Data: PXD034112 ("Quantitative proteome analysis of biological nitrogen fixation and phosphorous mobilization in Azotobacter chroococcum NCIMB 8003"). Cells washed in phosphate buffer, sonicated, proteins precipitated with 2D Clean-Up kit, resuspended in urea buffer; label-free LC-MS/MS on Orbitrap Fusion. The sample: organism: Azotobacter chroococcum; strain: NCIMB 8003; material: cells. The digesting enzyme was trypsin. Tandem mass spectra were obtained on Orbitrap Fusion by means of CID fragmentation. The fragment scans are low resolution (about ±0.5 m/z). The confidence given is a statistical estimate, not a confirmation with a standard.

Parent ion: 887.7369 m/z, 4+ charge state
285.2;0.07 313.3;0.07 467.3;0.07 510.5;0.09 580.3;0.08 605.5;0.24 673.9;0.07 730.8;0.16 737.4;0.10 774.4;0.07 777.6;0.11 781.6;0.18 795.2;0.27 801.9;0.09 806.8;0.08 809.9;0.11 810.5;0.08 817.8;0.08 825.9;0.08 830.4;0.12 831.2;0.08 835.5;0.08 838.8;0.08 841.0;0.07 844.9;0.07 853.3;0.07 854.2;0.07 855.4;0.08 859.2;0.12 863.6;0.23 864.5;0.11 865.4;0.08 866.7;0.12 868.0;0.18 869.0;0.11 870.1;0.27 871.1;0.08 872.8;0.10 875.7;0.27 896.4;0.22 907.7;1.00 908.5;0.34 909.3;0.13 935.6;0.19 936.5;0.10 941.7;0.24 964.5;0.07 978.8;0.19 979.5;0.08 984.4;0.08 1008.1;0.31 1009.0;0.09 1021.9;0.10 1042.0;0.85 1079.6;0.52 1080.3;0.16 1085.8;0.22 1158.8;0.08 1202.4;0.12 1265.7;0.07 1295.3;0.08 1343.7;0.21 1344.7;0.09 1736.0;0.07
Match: AAGLLTAQHPGQSFGANIPKEITPEFVREEIAR - firm
PTMs: none
Molecular formula: C158H251N45O48
Theoretical neutral mass: 3546.8583 Da
Explained intensity: 43%
Bonds covered: 11 of 32
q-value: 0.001
Neutral mass: 3546.918 Da
Order not fixed by the main ion series: A1-L4, H9-Q12, F14-N17, P19-I22, T23-E25, F26-R33
Peaks accounted for: 285.2 (a4); 313.3 (b4); 510.5 (y8++); 580.3 (b7-H2O); 673.9 (y11++); 801.9 (y21+++); 835.5 (a9); 859.2 (y14++ or b18-H2O++); 863.6 (b9 or y23+++); 868.0 (b18++); 907.7 (y15++ or b19-H2O++); 941.7 (y25+++); 964.5 (y16++); 984.4 (y26+++); 1008.1 (y27+++); 1042.0 (y28+++); 1079.6 (y29+++); 1158.8 (y20++); 1202.4 (y21++)